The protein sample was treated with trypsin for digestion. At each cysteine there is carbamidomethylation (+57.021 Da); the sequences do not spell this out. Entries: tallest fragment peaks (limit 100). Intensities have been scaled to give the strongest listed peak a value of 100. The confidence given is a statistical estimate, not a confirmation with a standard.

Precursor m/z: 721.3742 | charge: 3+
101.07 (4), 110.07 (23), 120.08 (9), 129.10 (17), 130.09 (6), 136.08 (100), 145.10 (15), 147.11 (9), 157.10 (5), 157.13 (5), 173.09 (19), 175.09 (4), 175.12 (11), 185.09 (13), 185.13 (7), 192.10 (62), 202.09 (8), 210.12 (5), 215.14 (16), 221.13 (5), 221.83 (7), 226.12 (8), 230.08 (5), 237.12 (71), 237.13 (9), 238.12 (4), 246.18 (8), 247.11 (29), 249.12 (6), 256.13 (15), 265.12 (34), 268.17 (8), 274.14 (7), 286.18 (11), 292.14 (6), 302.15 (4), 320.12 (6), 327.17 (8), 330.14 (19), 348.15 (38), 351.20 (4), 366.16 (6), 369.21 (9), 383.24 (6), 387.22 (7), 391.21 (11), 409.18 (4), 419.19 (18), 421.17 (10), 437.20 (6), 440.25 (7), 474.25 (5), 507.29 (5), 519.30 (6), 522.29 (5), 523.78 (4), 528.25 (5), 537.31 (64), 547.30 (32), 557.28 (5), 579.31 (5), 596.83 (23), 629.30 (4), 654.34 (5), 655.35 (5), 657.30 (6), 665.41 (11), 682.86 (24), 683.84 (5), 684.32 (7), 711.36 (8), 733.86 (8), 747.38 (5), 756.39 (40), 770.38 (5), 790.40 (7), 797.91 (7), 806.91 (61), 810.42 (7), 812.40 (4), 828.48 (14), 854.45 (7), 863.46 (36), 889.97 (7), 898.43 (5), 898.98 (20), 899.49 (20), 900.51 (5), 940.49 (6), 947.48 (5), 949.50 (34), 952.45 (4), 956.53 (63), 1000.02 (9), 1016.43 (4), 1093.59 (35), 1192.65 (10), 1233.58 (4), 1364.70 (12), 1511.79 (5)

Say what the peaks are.
147.11 → y(1) +K
246.18 → y(2) +V
383.24 → y(3) +H
537.31 → y(5) +PG
665.41 → y(6) +K
828.48 → y(7) +Y
956.53 → y(9) +GA
1093.59 → y(10) +H
547.30 → y(10)²⁺
1192.65 → y(11) +V
596.83 → y(11)²⁺
654.34 → y(12)²⁺ +N(deam)
1364.70 → y(13) +G
682.86 → y(13)²⁺
756.39 → y(14)²⁺ +F
806.91 → y(15)²⁺ +T
863.46 → y(16)²⁺ +L
898.98 → y(17)²⁺ +A
949.50 → y(18)²⁺ +T
1000.02 → y(19)²⁺ +T
265.12 → b(2) +YT
366.16 → b(3) +T
437.20 → b(4) +A
129.10 → y(1)-H2O
130.09 → y(1)-NH3
797.91 → y(15)-H2O²⁺
854.45 → y(16)-H2O²⁺
889.97 → y(17)-H2O²⁺
940.49 → y(18)-H2O²⁺
247.11 → b(2)-H2O
348.15 → b(3)-H2O
419.19 → b(4)-H2O
952.45 → b(9)-H2O
237.12 → a(2)
145.10 → internal TA-CO
157.13 → internal AL-CO
173.09 → internal TA
185.13 → internal AL
215.14 → internal LT
221.13 → internal TF-CO
237.13 → internal VH
249.12 → internal TF
256.13 → internal TTA-H2O
268.17 → internal TAL-H2O
274.14 → internal TTA
286.18 → internal TAL
292.14 → internal PGH
320.12 → internal FGN(deam)
387.22 → internal TTAL
391.21 → internal PGHV
409.18 → internal GN(deam)VH
421.17 → internal TFGN(deam)
110.07 → immonium H
120.08 → immonium F
136.08 → immonium Y

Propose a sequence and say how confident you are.
YTTALTFGN(deam)VHGAYKPGHVK - confident

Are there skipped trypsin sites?
None present.

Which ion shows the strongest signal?
m/z 136.08 is identified as immonium Y, representing the immonium ion of tyrosine.